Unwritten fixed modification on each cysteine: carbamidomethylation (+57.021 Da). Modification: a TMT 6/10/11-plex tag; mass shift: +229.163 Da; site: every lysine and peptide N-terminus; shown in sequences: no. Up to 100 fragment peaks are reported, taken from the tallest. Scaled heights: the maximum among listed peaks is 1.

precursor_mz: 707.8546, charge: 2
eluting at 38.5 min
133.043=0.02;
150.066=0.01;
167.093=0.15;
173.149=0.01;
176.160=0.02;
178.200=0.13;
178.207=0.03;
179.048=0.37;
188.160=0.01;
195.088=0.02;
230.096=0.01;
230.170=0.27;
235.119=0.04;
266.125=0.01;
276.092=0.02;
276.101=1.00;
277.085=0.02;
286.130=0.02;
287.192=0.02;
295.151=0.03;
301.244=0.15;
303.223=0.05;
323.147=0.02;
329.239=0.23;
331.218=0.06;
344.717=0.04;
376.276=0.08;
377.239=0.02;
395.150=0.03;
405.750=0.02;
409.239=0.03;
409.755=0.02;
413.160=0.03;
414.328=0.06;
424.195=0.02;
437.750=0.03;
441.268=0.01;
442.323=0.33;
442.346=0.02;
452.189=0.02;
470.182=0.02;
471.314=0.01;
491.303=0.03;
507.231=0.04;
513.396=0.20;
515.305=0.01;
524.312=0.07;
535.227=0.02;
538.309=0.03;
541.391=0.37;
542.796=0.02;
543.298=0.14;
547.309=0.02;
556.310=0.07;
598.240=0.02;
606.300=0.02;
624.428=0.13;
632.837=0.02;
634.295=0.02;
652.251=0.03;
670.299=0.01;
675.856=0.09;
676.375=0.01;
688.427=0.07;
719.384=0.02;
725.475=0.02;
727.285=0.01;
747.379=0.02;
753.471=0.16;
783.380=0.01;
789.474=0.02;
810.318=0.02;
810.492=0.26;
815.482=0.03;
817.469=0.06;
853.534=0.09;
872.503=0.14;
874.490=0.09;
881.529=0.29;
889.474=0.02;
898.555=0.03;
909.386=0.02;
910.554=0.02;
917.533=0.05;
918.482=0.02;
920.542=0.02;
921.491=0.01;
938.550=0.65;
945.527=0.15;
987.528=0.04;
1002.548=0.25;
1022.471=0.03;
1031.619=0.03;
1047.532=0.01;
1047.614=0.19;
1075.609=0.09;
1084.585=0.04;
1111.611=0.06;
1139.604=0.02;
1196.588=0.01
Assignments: 133.043 = imm. C(cam), 167.093 = GH-CO internal, 179.048 = y(1), 195.088 = GH internal, 230.170 = cleaved tag, 235.119 = HP internal, 266.125 = AGH internal, 276.101 = y(2), 277.085 = M[+15.9949]E internal, 301.244 = a(1), 323.147 = GAGH internal, 329.239 = b(1), 395.150 = y(3)-H2O, 413.160 = y(3), 414.328 = a(2), 442.323 = b(2), 470.182 = y(4), 513.396 = a(3), 541.391 = b(3), 598.240 = y(6), 624.428 = b(4)-CH4SO, 675.856 = precursor-CH4SO 2+, 688.427 = b(4), 727.285 = y(7), 753.471 = b(5)-CH4SO, 789.474 = a(5), 810.318 = y(8)-CH4SO, 810.492 = b(6)-CH4SO, 817.469 = b(5), 874.490 = b(6), 881.529 = b(7)-CH4SO, 909.386 = y(9)-CH4SO, 917.533 = a(7), 938.550 = b(8)-CH4SO, 945.527 = b(7), 1002.548 = b(8), 1022.471 = y(10)-CH4SO, 1075.609 = b(9)-CH4SO, 1111.611 = a(9), 1139.604 = b(9)
Proposed sequence: VLVM[+15.9949]EGAGHPC - 0.99
Mods: oxidation on M4
Chemical formula: C57[13C]4H100N15[15N]O18S2
Intensity explained: 74%
Cleavages seen: 10 of 10
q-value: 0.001
Species: Mus musculus
Cleavage: one end was not made by the enzyme
Order taken from the database: none

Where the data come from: The sample was obtained from Mus musculus. Experimental condition: run type: fraction series; material: liver; genotype: Hlcs floxed; time: 24 h fasted; tmt mix: eGFP-injected control and iCre-injected Hlcs liver knockout; fraction: 15. The digesting enzyme was trypsin. Instrument: Orbitrap Fusion Lumos; fragmentation: HCD.